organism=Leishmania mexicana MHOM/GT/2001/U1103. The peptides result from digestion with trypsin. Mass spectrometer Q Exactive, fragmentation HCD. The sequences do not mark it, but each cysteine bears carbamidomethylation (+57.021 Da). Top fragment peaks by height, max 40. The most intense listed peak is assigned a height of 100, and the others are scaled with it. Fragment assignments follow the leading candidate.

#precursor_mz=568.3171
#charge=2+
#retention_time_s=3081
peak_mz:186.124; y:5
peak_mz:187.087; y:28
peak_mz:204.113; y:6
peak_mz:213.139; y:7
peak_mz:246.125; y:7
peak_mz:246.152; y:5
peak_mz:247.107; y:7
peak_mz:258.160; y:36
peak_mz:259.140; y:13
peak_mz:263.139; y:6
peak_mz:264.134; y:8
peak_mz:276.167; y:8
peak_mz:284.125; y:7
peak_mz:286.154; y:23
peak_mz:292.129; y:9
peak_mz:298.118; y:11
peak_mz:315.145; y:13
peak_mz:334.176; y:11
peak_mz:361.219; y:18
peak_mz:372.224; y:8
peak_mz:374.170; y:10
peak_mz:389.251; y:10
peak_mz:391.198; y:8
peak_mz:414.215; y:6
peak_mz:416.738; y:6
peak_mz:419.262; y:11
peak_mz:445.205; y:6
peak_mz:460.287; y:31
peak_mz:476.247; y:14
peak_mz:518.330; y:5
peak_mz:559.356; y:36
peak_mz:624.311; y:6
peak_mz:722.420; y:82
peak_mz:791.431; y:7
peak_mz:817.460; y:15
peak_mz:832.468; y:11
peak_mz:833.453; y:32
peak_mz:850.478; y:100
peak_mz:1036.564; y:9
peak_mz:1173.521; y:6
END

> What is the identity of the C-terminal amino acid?
R, that is, arginine.

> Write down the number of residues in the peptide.
Its length is 9 residues.

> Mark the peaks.
- y7, 850.478
- y6, 722.420
- a2, 258.160
- y5, 559.356
- y7-NH3, 833.453
- y4, 460.287
- b2, 286.154
- y2-NH3, 259.140
- int(WQ), 315.145
- y7-H2O, 832.468
- int(YVA), 334.176
- y3, 389.251
- y8, 1036.564
- int(QY), 292.129
- y2, 276.167
- y3-NH3, 372.224
- int(QY-CO), 264.134
- int(QYV), 391.198
- b3, 414.215
- y7-H2O++, 416.738
- int(YV), 263.139

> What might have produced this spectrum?
VWQYVALTR (firm, 99%)

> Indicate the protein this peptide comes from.
Nucleolar GTP-binding protein 2 (LMXM_05_0460, E9AKF2), residues 355 to 363.

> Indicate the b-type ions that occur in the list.
b2 and b3.

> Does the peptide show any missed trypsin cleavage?
None.

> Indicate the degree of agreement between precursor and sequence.
Calculated m/z: 568.3166; error: +0.9 ppm.